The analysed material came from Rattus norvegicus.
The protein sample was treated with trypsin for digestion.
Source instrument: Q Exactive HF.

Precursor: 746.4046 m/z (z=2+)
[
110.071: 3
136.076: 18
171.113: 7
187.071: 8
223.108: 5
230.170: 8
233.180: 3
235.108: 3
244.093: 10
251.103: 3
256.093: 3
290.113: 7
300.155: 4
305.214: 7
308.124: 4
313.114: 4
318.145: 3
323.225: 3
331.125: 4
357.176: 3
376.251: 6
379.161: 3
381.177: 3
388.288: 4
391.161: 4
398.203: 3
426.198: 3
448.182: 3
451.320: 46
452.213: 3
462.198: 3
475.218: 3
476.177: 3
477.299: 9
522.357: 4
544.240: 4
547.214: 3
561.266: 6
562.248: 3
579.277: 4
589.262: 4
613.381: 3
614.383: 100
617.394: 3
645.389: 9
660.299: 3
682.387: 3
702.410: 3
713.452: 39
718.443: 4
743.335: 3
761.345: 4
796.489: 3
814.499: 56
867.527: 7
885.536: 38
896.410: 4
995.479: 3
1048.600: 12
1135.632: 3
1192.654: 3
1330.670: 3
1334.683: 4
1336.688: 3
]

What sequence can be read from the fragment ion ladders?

At charge 2+, a precursor m/z of 746.4046 gives a neutral mass of 1490.795 Da.

The y series goes from the C-terminus, and its starting value is water plus a proton (19.018):
y1 451.320: +432.302 = K(+304.21)
y2 614.383: +163.063 = Y
y3 713.452: +99.069 = V
y4 814.499: +101.047 = T
y5 885.536: +71.037 = A
y6 1048.600: +163.064 = Y
y7 1135.632: +87.032 = S
y8 1192.654: +57.022 = G
Mass difference, last y ion to MH+: 299.15 = possibly L/I + W (order not shown)

b-ion ladder, read starting at the N-terminus, from a single proton (1.007):
b2 171.113: +170.106 = possibly A + V, or G + L/I (order not shown)
b3 300.155: +129.042 = E
b4 357.176: +57.021 = G

What the steps support is <170.106>EGSYATVYK(tmtpro); they leave the rest open.

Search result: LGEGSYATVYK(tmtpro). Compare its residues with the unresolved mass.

170.106 Da is LG, whose residues add up to 170.106.
The peptide's calculated mass is 1490.794 Da.

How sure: 99%
Fragment assignments: immonium Y 136.076; b2 171.113; internal GE 187.071; internal SY-28 223.108; internal YA 235.108; internal GEG 244.093; internal SY 251.103; internal GSY-18 290.113; b3 300.155; intact tag 305.214; internal GSY 308.124; internal GEGS 331.125; b4 357.176; internal GSYA 379.161; b5-18 426.198; y1 451.320; b6-18 589.262; y2 614.383; b7-18 660.299; y3 713.452; b8-18 761.345; y4-18 796.489; y4 814.499; y5-18 867.527; y5 885.536; y6 1048.600; y7 1135.632; y8 1192.654